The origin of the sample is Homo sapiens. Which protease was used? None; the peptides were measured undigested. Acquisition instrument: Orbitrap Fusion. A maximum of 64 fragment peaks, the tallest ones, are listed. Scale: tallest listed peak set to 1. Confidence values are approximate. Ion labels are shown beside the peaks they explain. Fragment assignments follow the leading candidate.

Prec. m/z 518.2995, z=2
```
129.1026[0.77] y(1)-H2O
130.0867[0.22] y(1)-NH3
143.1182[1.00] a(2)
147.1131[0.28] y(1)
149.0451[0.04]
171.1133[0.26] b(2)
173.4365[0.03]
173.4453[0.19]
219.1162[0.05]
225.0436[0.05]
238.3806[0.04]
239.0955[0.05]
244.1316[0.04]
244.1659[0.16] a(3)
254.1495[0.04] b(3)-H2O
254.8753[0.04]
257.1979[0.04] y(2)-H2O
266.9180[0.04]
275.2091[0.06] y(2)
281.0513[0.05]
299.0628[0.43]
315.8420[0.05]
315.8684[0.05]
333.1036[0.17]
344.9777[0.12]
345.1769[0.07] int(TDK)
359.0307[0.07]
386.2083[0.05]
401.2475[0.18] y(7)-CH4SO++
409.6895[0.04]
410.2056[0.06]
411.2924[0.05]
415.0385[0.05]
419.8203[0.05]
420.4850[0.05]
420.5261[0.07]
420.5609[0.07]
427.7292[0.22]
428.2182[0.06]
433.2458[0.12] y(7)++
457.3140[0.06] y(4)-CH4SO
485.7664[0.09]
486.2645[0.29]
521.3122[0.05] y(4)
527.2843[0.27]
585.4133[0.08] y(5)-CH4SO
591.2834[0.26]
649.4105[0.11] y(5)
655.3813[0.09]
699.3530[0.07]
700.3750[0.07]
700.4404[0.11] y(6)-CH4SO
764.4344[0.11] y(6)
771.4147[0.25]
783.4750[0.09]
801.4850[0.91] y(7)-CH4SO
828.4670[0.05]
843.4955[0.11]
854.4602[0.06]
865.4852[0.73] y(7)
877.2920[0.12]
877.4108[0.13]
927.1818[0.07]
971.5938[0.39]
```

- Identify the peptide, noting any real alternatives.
  GITDKM(+15.99)VKK (99%)

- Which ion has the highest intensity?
  The peak at m/z 143.1182 is the ion a(2), which here means the first 2 residues (GI), charge 1+, minus CO.

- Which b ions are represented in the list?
  b2.

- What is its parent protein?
  Serine/threonine-protein kinase 26 (STK26, Q9P289), residues 394 to 402.

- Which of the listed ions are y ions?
  y1, y2, y4, y5, y6 and y7.